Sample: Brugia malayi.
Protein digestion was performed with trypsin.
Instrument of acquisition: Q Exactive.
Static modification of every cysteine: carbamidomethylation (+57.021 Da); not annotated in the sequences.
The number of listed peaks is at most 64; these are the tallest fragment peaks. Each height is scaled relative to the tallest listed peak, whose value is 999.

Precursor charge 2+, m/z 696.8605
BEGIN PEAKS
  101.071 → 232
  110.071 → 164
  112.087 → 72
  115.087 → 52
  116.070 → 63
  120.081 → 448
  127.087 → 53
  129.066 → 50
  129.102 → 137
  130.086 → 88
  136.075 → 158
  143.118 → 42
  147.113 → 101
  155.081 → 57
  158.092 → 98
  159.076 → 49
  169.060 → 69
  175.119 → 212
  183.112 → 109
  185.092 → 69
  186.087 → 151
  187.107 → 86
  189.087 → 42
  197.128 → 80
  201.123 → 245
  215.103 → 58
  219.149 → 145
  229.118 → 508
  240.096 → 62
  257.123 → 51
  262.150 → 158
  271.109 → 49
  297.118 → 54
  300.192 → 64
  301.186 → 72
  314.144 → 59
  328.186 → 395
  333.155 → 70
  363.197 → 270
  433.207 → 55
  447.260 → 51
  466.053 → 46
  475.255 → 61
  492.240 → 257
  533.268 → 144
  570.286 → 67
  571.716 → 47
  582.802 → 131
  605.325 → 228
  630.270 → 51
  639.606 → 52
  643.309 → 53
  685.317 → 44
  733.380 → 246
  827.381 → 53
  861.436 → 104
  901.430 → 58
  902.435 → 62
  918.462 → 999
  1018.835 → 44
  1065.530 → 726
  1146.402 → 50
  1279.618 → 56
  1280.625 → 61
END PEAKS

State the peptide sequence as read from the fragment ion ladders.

The precursor at m/z 696.8605 with charge 2+ has a neutral mass of 1391.706 Da.

Reading the y ions from the C-terminus, with water plus a proton (19.018) as the start:
y1 175.119: +156.101 = R
y2 262.150: +87.031 = S
y3 363.197: +101.047 = T
y4 492.240: +129.043 = E
y5 605.325: +113.085 = L/I
y6 733.380: +128.055 = Q
y7 861.436: +128.056 = Q
y8 918.462: +57.026 = G
y9 1065.530: +147.068 = F
y11 1279.618: +214.088 = possibly D + V (order not shown)
Spacing between the final y ion and MH+: 113.10 = L/I

b series, reading in from the N-terminus, initial value a proton (1.007):
b2 229.118: +228.111 = possibly D + L/I, or E + V, or M + P (order not shown)
b3 328.186: +99.068 = V
b4 475.255: +147.069 = F

Given the precursor mass, the b ion at 229.118 and the y ion at 1279.618 break bonds that are 115.01 apart: D

Result: LDVFGQQLETSR, 1391.704 Da (calculated). Telling L from I takes more than these masses.

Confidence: confident
Annotation: 918.46 -> y8 | 1065.53 -> y9 | 229.12 -> b2 | 120.08 -> immonium F | 328.19 -> b3 | 363.20 -> y3 | 492.24 -> y4 | 733.38 -> y6 | 201.12 -> a2 | 101.07 -> immonium Q | 605.33 -> y5 | 175.12 -> y1 | 262.15 -> y2 | 186.09 -> int GQ | 533.27 -> y9++ | 582.80 -> y10++ | 861.44 -> y7 | 158.09 -> y1-NH3 | 187.11 -> int DV-CO | 112.09 -> immonium R-NH3 | 333.16 -> int FGQ | 300.19 -> a3 | 902.44 -> y8-NH3 isotope | 1280.63 -> y11 isotope | 475.26 -> b4 | 314.14 -> int GQQ | 215.10 -> int DV | 901.43 -> y8-NH3 | 1279.62 -> y11 | 643.31 -> b6-NH3 | 447.26 -> a4 | 257.12 -> int QQ | 189.09 -> int TS